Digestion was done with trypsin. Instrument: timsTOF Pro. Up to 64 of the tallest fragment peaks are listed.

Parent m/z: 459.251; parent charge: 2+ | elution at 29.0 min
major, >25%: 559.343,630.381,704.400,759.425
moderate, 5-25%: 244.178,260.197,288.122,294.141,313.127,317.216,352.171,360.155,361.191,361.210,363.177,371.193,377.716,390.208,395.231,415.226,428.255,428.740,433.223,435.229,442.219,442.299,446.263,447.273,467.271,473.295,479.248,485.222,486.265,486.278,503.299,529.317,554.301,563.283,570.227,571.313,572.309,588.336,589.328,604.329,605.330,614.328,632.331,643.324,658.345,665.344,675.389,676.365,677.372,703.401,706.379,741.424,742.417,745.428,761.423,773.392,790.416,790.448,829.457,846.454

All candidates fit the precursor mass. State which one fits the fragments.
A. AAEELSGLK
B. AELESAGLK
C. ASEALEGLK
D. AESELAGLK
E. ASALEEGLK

Answer: C
Matches among the b and y ions: 3 for A, 4 for B, 8 for C, 5 for D and 5 for E.

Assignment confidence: high, 99%
Fragment annotation: y2 260.197; b3 288.122; y3 317.216; internal ALEG 371.193; y8-NH3++ 415.226; y4-H2O 428.255; y4 446.263; y5 559.343; y6 630.381; y7-H2O 741.424; y7 759.425; y8 846.454